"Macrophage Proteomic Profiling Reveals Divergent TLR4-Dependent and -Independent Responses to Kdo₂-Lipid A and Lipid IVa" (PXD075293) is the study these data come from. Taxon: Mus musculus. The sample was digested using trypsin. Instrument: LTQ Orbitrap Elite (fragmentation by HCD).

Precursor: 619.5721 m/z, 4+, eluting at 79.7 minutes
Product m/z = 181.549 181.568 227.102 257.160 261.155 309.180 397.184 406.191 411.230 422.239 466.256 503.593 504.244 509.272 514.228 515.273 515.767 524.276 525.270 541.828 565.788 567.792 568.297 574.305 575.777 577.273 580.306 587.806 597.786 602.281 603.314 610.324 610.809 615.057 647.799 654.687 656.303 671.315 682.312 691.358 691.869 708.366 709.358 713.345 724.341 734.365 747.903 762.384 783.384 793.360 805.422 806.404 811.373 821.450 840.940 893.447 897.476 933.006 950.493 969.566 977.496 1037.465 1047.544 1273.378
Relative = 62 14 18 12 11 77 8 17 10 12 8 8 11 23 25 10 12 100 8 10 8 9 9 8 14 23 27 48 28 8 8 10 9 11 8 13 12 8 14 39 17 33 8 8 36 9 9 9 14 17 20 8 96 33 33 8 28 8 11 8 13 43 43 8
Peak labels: 691.358 is y12²⁺, 747.903 is y13²⁺, 805.422 is y14²⁺, 840.940 is y15²⁺, 897.476 is y16²⁺, 933.006 is y17²⁺, 654.687 is y18³⁺, 514.228 is b4, 682.312 is b6, 257.160 is a2, 615.057 is precursor-H2O⁴⁺
Leading candidate: [Carbamidomethyl]-NIDNPAIADIYTEHAHQVVVAK - 20%; alternatively NID[Carbamidomethyl]NPAIADIYTEHAHQVVVAK - 10%
Same sequence; the site is what is uncertain.